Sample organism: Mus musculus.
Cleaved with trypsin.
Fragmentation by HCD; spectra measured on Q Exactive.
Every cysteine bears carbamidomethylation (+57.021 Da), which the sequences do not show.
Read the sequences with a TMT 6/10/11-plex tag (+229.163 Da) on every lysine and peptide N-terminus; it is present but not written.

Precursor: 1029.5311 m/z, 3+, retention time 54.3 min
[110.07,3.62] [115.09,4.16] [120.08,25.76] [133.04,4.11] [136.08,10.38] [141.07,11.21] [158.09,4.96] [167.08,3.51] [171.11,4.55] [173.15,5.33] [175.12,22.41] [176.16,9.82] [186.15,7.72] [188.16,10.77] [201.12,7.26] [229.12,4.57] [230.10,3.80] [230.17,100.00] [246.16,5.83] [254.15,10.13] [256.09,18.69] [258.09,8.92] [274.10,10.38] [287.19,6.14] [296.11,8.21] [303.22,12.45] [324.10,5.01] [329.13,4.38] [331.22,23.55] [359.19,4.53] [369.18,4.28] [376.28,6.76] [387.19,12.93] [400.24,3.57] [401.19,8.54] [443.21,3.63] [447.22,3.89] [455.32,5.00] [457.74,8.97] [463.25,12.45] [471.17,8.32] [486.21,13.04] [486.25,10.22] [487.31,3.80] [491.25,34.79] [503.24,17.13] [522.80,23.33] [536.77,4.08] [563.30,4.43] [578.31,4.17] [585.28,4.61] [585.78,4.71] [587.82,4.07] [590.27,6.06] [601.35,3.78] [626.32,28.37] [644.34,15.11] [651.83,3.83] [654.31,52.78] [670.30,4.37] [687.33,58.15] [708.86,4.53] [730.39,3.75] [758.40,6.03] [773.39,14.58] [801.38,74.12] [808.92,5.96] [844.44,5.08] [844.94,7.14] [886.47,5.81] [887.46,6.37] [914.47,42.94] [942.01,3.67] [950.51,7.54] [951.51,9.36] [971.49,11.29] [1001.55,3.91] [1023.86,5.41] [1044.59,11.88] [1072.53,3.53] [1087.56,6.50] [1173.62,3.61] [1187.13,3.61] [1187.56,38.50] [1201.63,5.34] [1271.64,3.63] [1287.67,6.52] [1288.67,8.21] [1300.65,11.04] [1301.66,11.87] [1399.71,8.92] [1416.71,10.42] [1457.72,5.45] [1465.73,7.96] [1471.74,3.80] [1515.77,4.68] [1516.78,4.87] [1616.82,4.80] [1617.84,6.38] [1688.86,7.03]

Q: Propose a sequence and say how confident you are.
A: TCYFIGTDIVATVENEKPSPCAR - very strong, 99%

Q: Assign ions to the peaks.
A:
120.08  Imm-F
133.04  Imm-C(cam)
136.08  Imm-Y
158.09  y1-NH3
171.11  internal IG
175.12  y1
201.12  internal TV
229.12  internal DI
230.10  internal PC-CO
230.17  intact tag
246.16  y2
256.09  internal GTD-H2O
258.09  internal PC
274.10  internal GTD
296.11  internal CY-CO
303.22  a1
324.10  internal CY
329.13  internal PCA
331.22  b1
387.19  internal IGTD
455.32  internal KP
463.25  a2
471.17  internal CYF
486.21  y4-NH3
487.31  internal EK
491.25  b2
503.24  y4
522.80  y7^2
578.31  y8-H2O^2
590.27  y5
601.35  internal NEK
626.32  a3
644.34  y9^2
654.31  b3
670.30  y6-NH3
687.33  y6
708.86  y10^2
730.39  internal ENEK
758.40  y11^2
773.39  a4
801.38  b4
808.92  y12^2
844.44  y13^2
844.94  y13^2 M+1
886.47  a5
914.47  b5
942.01  y15-NH3^2
950.51  y15^2
971.49  b6
1023.86  precursor-NH3^3
1044.59  y7
1072.53  b7
1173.62  y8
1187.56  b8
1287.67  y9
1288.67  y9 M+1
1300.65  b9
1301.66  b9 M+1
1399.71  b10
1416.71  y10
1515.77  y11
1516.78  y11 M+1
1616.82  y12
1617.84  y12 M+1

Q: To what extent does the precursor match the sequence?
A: We calculate m/z 1029.5279, so the error is +3.1 ppm.

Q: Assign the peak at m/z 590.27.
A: mz=590.27; ion=y5; description=the last 5 residues (SPCAR), charge 1+

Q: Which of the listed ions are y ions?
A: y1, y2, y4, y5, y6, y7, y8, y9, y10, y11, y12, y13 and y15.